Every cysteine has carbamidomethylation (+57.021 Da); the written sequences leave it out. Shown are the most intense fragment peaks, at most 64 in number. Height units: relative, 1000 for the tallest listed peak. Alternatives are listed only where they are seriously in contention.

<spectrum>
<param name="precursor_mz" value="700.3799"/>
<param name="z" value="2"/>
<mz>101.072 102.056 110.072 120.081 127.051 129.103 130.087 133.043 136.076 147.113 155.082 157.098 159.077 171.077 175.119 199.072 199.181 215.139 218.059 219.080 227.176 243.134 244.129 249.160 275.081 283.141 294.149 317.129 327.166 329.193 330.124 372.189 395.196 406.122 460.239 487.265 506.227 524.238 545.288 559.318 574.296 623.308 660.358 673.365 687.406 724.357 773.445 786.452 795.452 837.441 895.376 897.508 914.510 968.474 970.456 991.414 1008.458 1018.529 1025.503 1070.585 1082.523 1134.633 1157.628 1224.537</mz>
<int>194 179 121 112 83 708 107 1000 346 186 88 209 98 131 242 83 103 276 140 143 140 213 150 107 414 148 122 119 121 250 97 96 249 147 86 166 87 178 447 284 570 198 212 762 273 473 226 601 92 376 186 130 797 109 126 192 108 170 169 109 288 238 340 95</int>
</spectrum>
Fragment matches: 101.07: imm Q, 102.06: imm E, 175.12: y1, 215.14: a2, 243.13: b2, 244.13: internal-SGV, 329.19: y3, 372.19: internal-SGVQ, 487.27: y5, 574.30: y6, 673.37: y7, 786.45: y8, 914.51: y9, 1070.59: y11, 1157.63: y12
Suggested sequence: LESGVQIVSGTPGR
Est. probability: 0.99
Competing matches: none
Modified residues: none; Calculated monoisotopic mass: 1398.7467 Da; Intensity explained: 33%; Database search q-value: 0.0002; Protein match: Probable eukaryotic initiation factor 4A (Tb11.12.0011, Q384F2); Order taken from the database: L1-E2, G4-V5, G10-T11, P12-G13

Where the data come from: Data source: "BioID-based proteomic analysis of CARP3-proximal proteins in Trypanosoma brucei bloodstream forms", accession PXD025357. The sample material stems from Trypanosoma brucei. Sample conditions: material: cells; time: bloodstream form. Protease: trypsin. Acquisition was done on Q Exactive. Charge deconvolution was applied to those fragments whose charge was readable.